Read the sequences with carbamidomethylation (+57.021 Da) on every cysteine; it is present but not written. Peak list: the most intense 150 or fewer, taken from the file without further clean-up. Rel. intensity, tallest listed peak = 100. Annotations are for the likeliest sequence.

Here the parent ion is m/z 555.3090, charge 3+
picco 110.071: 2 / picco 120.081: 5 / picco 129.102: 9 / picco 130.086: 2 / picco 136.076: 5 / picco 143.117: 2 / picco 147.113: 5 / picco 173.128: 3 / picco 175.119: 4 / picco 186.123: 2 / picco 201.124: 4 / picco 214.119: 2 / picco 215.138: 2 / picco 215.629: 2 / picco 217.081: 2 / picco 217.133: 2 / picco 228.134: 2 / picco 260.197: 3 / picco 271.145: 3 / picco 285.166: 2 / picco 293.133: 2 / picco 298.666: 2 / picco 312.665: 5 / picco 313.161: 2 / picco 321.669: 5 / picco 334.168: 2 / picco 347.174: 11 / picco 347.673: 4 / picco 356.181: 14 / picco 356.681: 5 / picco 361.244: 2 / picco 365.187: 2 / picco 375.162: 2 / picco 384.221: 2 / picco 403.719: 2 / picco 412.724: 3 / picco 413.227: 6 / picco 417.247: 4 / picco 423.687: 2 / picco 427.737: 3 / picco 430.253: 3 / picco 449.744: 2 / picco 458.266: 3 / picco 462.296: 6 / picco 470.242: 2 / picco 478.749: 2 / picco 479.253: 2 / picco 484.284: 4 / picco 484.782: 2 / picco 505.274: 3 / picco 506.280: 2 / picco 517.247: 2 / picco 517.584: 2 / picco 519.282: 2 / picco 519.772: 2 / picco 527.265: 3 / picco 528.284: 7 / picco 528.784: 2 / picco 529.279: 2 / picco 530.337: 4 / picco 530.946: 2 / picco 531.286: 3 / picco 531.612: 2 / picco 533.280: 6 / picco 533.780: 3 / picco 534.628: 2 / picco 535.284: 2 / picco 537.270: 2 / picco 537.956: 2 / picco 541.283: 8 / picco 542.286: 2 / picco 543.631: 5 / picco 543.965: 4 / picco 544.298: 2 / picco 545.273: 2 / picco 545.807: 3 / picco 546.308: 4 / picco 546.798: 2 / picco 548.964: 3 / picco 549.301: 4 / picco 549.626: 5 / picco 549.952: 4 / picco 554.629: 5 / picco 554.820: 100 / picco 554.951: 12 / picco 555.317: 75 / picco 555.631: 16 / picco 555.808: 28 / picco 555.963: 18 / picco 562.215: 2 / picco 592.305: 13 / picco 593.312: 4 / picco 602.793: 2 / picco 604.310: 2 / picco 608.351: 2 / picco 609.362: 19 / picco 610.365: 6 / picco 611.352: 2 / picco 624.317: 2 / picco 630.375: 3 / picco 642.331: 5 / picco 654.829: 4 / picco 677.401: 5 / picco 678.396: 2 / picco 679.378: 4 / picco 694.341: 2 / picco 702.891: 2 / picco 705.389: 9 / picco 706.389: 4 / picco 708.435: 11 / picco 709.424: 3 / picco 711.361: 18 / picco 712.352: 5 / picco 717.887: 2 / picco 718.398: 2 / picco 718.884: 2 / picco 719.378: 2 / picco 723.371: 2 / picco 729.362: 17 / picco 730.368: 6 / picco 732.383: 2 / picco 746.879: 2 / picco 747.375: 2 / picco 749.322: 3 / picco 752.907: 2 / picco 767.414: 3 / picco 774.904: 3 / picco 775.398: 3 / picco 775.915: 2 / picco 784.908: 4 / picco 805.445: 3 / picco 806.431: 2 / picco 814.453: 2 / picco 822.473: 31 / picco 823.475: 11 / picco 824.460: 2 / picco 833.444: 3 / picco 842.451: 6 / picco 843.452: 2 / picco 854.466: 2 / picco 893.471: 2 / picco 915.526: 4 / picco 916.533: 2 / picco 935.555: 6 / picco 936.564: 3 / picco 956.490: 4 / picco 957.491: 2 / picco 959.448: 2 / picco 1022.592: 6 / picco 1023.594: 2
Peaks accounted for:
y1: 147.11
y2: 260.20
y3: 361.24
y4: 462.30
y5: 609.36
y6: 708.44
y7: 822.47
y8: 935.56
y9: 1022.59
b2: 285.17
b3: 413.23
b4: 541.28
b4(2+): 271.15
b5: 642.33
b5(2+): 321.67
b6: 729.36
b6(2+): 365.19
b7: 842.45
b8: 956.49
b8(2+): 478.75
b9(2+): 528.28
y1-18: 129.10
y1-17: 130.09
y7-17: 805.45
b5-18: 624.32
b5-18(2+): 312.67
b6-18: 711.36
b6-18(2+): 356.18
b7-18(2+): 412.72
b8-17(2+): 470.24
b9-18(2+): 519.28
b9-17(2+): 519.77
a7: 814.45
parent-18(3+): 549.30
parent-17(3+): 549.63
internal SI-28: 173.13
internal NV-28: 186.12
internal SI: 201.12
internal NV: 214.12
internal TI: 215.14
internal IN: 228.13
imm(F): 120.08
b6-18(2+) M+1: 356.68
b8(2+) M+1: 479.25
b9(2+) M+1: 528.78
b4 M+1: 542.29
y5 M+1: 610.37
b6 M+1: 730.37
y7 M+1: 823.48
b7 M+1: 843.45
y8 M+1: 936.56
b8 M+1: 957.49
y9 M+1: 1023.59
Candidates:
  RQQQTSINVFTTIK (0.99)
Molecular formula: C72H122N22O23; Calculated mass: 1662.9053 Da; Bond coverage: 12 of 13; Observed mass: 1662.905 Da; Residues the ladder does not order: R1-Q2

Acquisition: Sample conditions: run type: standard. Which fragmentation method? HCD. The sample consists of synthetic peptides.